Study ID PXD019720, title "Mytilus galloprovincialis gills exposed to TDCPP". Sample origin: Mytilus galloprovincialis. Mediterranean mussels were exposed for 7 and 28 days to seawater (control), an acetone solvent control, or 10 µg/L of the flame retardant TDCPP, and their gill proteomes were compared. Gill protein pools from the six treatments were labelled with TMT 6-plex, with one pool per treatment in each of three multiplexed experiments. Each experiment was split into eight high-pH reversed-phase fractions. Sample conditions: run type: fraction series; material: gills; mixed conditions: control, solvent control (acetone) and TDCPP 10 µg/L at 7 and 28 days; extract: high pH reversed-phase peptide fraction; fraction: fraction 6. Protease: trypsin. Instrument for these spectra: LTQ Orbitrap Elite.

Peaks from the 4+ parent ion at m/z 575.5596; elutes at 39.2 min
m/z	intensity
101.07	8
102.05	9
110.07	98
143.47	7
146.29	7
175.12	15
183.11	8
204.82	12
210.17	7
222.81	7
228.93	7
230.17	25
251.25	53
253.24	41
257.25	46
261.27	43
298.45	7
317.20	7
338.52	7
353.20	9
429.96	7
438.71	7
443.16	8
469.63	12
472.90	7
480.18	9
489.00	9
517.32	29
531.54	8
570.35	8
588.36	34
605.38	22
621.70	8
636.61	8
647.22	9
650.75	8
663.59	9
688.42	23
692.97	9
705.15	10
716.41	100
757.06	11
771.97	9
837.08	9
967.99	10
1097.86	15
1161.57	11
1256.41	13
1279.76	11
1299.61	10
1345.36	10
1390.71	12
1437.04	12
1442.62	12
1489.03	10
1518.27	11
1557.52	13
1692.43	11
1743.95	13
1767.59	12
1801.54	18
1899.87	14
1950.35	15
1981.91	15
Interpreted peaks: Q immonium 101.07; E immonium 102.05; H immonium 110.07; y1 175.12; cleaved tag 230.17; b1 317.20; b3 517.32; b4-H2O 570.35; b4 588.36; a5 688.42; b5 716.41
Call: [TMT6plex]-SLSAQHQVTENDNNK[TMT6plex]R (probable, 90%)
Calculated monoisotopic mass: 2298.2082 Da; Precursor mass error: +0.5 ppm; Explained intensity: 34%; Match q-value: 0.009; Source protein: Uncharacterized protein (MGAL_10B048308, A0A8B6EZ72); Protein positions: 313-328; Measured neutral mass: 2298.209 Da; Order not shown by the fragments: L2-S3, H6-K15